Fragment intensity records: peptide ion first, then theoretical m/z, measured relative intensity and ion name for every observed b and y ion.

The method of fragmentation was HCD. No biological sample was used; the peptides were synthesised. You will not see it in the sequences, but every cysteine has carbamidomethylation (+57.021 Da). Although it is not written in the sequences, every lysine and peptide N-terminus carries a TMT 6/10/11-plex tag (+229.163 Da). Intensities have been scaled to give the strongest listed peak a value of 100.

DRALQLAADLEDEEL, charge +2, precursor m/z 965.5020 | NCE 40
1540.817 ... 2 b12+
1425.790 ... 1 b11+
1296.747 ... 1 b10+
1183.663 ... 20 b9+
1068.636 ... 2 b8+
997.599 ... 5 b7+
926.562 ... 4 b6+
813.478 ... 8 b5+
770.912 ... 17 b12++
713.399 ... 7 b11++
685.419 ... 4 b4+
648.877 ... 7 b10++
592.335 ... 100 b9++
572.335 ... 2 b3+
534.822 ... 12 b8++
501.298 ... 5 b2+
499.303 ... 24 b7++
345.197 ... 6 b1+
132.102 ... 5 y1+

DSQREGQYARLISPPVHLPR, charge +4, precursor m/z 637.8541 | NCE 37
1014.047 ... 33 b16++
917.010 ... 17 y16++
902.521 ... 33 y8+
852.489 ... 33 y15++
815.489 ... 67 y7+
735.406 ... 67 y19+++
722.054 ... 50 b17+++
718.436 ... 67 y6+
676.367 ... 67 b16+++
643.344 ... 50 b15+++
632.810 ... 17 b9++
621.383 ... 33 y5+
597.291 ... 33 b8++
578.643 ... 33 b13+++
522.315 ... 50 y4+
515.759 ... 17 b7++
474.243 ... 50 b10+++
432.229 ... 17 b2+
408.248 ... 67 y7++
385.256 ... 17 y3+
359.722 ... 17 y6++
358.698 ... 17 b4++
345.197 ... 67 b1+
272.172 ... 100 y2+
261.661 ... 33 y4++
175.119 ... 67 y1+

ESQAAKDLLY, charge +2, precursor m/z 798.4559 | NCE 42
1237.699 ... 3 y9+
1022.608 ... 5 y7+
951.571 ... 6 y6+
880.534 ... 6 y5+
716.378 ... 22 b5+
707.919 ... 7 b9++
651.377 ... 15 b8++
645.341 ... 28 b4+
594.835 ... 100 b7++
574.303 ... 33 b3+
537.321 ... 7 b6++
446.245 ... 16 b2+
359.213 ... 26 b1+

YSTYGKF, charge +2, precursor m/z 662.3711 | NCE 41
931.509 ... 100 y6+
844.477 ... 50 y5+
801.398 ... 38 b5+
744.377 ... 42 b4+
743.429 ... 70 y4+
581.313 ... 87 b3+
580.366 ... 90 y3+
579.832 ... 14 b6++
523.344 ... 29 y2+
480.266 ... 75 b2+
393.234 ... 92 b1+

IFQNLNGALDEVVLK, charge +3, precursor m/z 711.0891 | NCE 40
1444.763 ... 4 b11+
1315.721 ... 4 b10+
1200.694 ... 4 b9+
1087.610 ... 20 b8+
1044.650 ... 3 y7+
1016.573 ... 14 b7+
959.551 ... 16 b6+
931.566 ... 11 y6+
845.508 ... 26 b5+
816.539 ... 6 y5+
732.424 ... 74 b4+
687.497 ... 18 y4+
618.381 ... 35 b3+
588.428 ... 66 y3+
490.323 ... 19 b2+
489.360 ... 84 y2+
376.276 ... 100 y1+
344.252 ... 5 y4++
343.254 ... 33 b1+

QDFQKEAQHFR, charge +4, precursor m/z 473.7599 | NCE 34
787.385 ... 8 y6+
767.902 ... 1 y10++
748.383 ... 5 b4+
717.393 ... 2 b8++
658.342 ... 12 y5+
653.364 ... 5 b7++
636.854 ... 4 y8++
620.324 ... 24 b3+
617.845 ... 16 b6++
587.305 ... 13 y4+
572.825 ... 13 y7++
553.324 ... 20 b5++
473.928 ... 5 y9+++
473.256 ... 100 b2+
459.246 ... 25 y3+
358.229 ... 21 b1+
322.187 ... 21 y2+
230.127 ... 8 y3++
220.119 ... 1 y5+++
175.119 ... 24 y1+
120.081 ... 54 imm(F)

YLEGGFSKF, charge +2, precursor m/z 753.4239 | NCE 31
1113.614 ... 90 y8+
1000.530 ... 79 y7+
983.504 ... 26 b7+
896.472 ... 26 b6+
871.488 ... 100 y6+
814.466 ... 20 y5+
757.445 ... 15 y4+
749.403 ... 20 b5+
692.382 ... 20 b4+
670.884 ... 93 b8++
635.360 ... 79 b3+
610.376 ... 30 y3+
523.344 ... 37 y2+
506.318 ... 49 b2+
393.234 ... 74 b1+

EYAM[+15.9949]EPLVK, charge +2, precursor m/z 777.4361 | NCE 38
1178.596 ... 1 b8+
1079.528 ... 2 b7+
966.444 ... 1 b6+
961.559 ... 1 y6+
869.391 ... 8 b5+
814.524 ... 13 y5+
740.349 ... 6 b4+
685.481 ... 100 y4+
593.313 ... 49 b3+
588.428 ... 6 y3+
522.276 ... 47 b2+
475.344 ... 38 y2+
376.276 ... 98 y1+
359.213 ... 84 b1+
343.244 ... 1 y4++

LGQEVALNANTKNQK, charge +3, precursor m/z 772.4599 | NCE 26
1076.683 ... 10 y5+
1054.609 ... 10 b8+
987.063 ... 100 y14++
975.635 ... 10 y4+
970.552 ... 29 b14++
958.552 ... 19 y13++
940.567 ... 14 b7+
906.523 ... 14 b13++
894.523 ... 19 y12++
849.501 ... 52 b12++
830.001 ... 67 y11++
827.482 ... 43 b6+
780.467 ... 57 y10++
744.949 ... 38 y9++
688.407 ... 52 y8++
657.377 ... 48 b4+
631.385 ... 48 y7++
618.377 ... 29 y3+
595.867 ... 43 y6++
538.845 ... 48 y5++
528.334 ... 29 b3+
504.334 ... 24 y2+
488.321 ... 19 y4++
400.276 ... 24 b2+
376.276 ... 48 y1+
343.254 ... 81 b1+

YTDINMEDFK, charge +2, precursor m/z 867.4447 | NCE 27
1358.614 ... 8 b9+
1341.656 ... 31 y9+
1240.608 ... 13 y8+
1211.545 ... 85 b8+
1125.581 ... 60 y7+
1096.518 ... 12 b7+
1012.497 ... 25 y6+
967.476 ... 11 b6+
898.454 ... 11 y5+
836.435 ... 18 b5+
767.414 ... 18 y4+
722.392 ... 27 b4+
638.371 ... 20 y3+
609.308 ... 89 b3+
523.344 ... 100 y2+
494.281 ... 10 b2+
393.234 ... 32 b1+
376.276 ... 31 y1+

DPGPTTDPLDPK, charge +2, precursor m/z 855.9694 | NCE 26
1366.742 ... 8 y11+
1238.610 ... 45 b10+
1212.667 ... 1 y9+
1123.583 ... 2 b9+
913.446 ... 28 b7+
798.492 ... 21 y5+
697.372 ... 1 b5+
683.874 ... 12 y11++
606.837 ... 1 y9++
588.355 ... 3 y3+
499.271 ... 3 b3+
473.328 ... 100 y2+
376.276 ... 3 y1+
345.197 ... 23 b1+

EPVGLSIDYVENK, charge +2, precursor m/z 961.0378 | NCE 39
1562.863 ... 17 y12+
1545.800 ... 3 b12+
1465.810 ... 2 y11+
1431.757 ... 3 b11+
1366.742 ... 11 y10+
1309.720 ... 3 y9+
1302.714 ... 5 b10+
1203.646 ... 9 b9+
1196.636 ... 15 y8+
1109.604 ... 7 y7+
1040.583 ... 24 b8+
996.520 ... 19 y6+
925.556 ... 4 b7+
881.493 ... 34 y5+
812.472 ... 12 b6+
781.935 ... 5 y12++
725.440 ... 17 b5+
718.430 ... 15 y4+
619.361 ... 33 y3+
612.355 ... 20 b4+
555.334 ... 17 b3+
490.319 ... 35 y2+
456.266 ... 17 b2+
376.276 ... 24 y1+
359.213 ... 100 b1+